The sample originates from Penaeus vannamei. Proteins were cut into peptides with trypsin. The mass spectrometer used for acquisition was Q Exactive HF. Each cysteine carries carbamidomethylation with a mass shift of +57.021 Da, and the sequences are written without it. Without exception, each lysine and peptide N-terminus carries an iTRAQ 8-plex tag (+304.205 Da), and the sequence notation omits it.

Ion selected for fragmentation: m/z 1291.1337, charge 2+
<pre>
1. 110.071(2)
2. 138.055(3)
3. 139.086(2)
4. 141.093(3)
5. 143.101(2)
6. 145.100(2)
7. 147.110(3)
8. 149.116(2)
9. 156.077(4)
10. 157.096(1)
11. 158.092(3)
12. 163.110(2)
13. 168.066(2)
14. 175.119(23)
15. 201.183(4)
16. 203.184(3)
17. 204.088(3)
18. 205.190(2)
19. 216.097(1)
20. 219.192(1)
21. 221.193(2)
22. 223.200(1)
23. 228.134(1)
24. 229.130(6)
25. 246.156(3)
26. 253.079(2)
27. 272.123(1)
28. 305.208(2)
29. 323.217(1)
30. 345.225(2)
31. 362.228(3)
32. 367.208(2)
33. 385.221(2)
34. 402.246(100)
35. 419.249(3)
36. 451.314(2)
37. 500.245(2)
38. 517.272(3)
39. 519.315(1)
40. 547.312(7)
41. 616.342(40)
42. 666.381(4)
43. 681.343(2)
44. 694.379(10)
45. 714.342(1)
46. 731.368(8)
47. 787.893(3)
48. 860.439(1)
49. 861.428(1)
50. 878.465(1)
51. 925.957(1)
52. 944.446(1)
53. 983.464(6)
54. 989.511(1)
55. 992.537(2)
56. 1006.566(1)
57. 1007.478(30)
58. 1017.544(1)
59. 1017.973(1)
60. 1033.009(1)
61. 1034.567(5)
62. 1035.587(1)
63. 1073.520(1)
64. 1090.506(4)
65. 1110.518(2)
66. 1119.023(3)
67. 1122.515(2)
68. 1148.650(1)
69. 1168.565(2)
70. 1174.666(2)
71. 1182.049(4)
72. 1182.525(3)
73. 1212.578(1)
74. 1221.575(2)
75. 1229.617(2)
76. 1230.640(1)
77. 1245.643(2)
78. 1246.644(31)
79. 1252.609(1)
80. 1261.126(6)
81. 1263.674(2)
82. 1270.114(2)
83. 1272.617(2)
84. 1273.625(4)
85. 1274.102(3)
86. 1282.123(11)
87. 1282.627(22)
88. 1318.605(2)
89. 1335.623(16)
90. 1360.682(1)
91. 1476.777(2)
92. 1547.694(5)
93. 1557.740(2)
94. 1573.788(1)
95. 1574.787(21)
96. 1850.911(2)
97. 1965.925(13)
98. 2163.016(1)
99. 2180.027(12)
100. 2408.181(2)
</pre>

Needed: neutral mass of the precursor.
2580.253 Da, obtained as 2 × (m/z − 1.00728).

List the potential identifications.
GGQFPSRPDNVDFEDVDGVAR (prob. 99%)

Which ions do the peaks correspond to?
- 157.096: int GV
- 158.092: y1-NH3
- 175.119: y1
- 228.134: int GVA
- 229.130: y2-NH3
- 246.156: y2
- 272.123: int VDG
- 345.225: y3
- 362.228: b1
- 385.221: y4-NH3
- 402.246: y4
- 419.249: b2
- 500.245: y5-NH3
- 517.272: y5
- 519.315: a3
- 547.312: b3
- 616.342: y6
- 694.379: b4
- 714.342: y7-NH3
- 731.368: y7
- 787.893: b12^2
- 861.428: b13^2
- 878.465: b6
- 925.957: b14^2
- 944.446: y17^2
- 983.464: b15^2
- 1006.566: a7
- 1007.478: y9
- 1017.544: b7-NH3
- 1017.973: y18^2
- 1033.009: b16^2
- 1034.567: b7
- 1090.506: b17^2
- 1110.518: y20^2
- 1119.023: b18^2
- 1122.515: y10
- 1168.565: b19^2
- 1221.575: y11
- 1229.617: b9-NH3
- 1246.644: b9
- 1282.123: precursor-H2O^2
- 1282.627: precursor-NH3^2
- 1318.605: y12-NH3
- 1335.623: y12
- 1360.682: b10
- 1547.694: y14
- 1557.740: b12-NH3
- 1574.787: b12
- 1850.911: b14
- 1965.925: b15
- 2163.016: y19
- 2180.027: b17

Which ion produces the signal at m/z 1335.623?
m/z 1335.623 is labelled y12, which refers to the last 12 residues (NVDFEDVDGVAR), charge 1+.

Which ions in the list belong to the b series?
b1, b2, b3, b4, b6, b7, b9, b10, b12, b13, b14, b15, b16, b17, b18 and b19.